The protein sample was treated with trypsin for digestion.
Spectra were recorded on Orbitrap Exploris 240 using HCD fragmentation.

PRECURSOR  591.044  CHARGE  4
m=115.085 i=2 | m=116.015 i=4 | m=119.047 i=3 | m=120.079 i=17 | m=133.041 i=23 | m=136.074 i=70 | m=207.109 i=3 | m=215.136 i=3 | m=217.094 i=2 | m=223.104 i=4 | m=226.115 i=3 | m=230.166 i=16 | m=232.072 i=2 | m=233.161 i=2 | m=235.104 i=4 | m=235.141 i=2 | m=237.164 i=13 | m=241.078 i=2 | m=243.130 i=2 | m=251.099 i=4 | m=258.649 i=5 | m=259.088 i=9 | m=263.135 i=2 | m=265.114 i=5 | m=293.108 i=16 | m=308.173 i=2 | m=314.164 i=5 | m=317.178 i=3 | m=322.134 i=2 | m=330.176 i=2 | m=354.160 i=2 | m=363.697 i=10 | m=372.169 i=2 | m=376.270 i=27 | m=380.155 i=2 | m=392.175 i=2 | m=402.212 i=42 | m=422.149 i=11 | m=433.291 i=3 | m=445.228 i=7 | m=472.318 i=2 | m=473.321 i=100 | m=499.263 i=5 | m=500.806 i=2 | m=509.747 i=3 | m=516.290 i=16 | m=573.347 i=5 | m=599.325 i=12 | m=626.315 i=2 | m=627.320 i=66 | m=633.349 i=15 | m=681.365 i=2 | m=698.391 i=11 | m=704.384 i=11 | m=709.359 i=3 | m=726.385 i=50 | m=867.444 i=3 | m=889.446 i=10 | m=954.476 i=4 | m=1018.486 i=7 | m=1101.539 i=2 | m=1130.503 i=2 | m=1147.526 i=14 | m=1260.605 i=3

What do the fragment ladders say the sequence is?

The precursor at m/z 591.044 with charge 4+ has a neutral mass of 2360.147 Da.

y ladder, read from the C-terminal end, beginning with water plus a proton (19.018):
y1 376.270: +357.252 = K(+229.16)
y2 473.321: +97.051 = P
y3 633.349: +160.028 = C(+57.02)
y4 704.384: +71.035 = A
y5 867.444: +163.060 = Y
y6 954.476: +87.032 = S
y7 1101.539: +147.063 = F
Whole peptide (MH+) minus the last y ion: 1259.62 = a gap that this step does not resolve

Here is the b series, read from the N-terminus and starting from a proton (1.007):
b2 402.212: +401.205 = maybe D + G, after taking off the terminal +229.16; order not shown
b3 499.263: +97.051 = P
b4 627.320: +128.057 = Q
b5 726.385: +99.065 = V
b6 889.446: +163.061 = Y
b7 1018.486: +129.040 = E
b8 1147.526: +129.040 = E
b9 1260.605: +113.079 = L/I

From these steps alone: [gap 401.205]PQVYEELFSYAC(cam)PK(tmt). Leu and Ile weigh the same, so both are written L.

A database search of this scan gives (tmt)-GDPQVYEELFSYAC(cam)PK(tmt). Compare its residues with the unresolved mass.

401.205: (tmt)-GD, 401.211 by calculation
Total: 2360.176 Da calculated, 2360.147 Da from the precursor.

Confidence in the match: 99%
Labelled peaks:
473.32 y2
136.07 imm. Y
627.32 b4
726.39 b5
402.21 b2
376.27 y1
133.04 imm. C(cam)
120.08 imm. F
230.17 tag ion
293.11 int(YE)
633.35 y3
1147.53 b8
237.16 y2²⁺
599.33 a4
698.39 a5
422.15 int(YEE)
704.38 y4
889.45 b6
259.09 int(EE)
1018.49 b7
499.26 b3
265.11 int(YE-CO)
223.10 int(SY-CO)
954.48 y6
235.10 int(FS)
251.10 int(SY)
215.14 int(EL-CO)
867.44 y5
317.18 y3²⁺
709.36 b5-NH3
207.11 int(FS-CO)
226.12 int(PQ)
1260.61 b9
243.13 int(EL)
217.09 int(FS-H2O)
372.17 int(EEL)
241.08 int(EE-H2O)
235.14 int(VY-CO)
232.07 int(AC(cam))
1101.54 y7
322.13 int(SYA)
354.16 int(EEL-H2O)
1130.50 b8-NH3
392.18 int(VYE)
263.14 int(VY)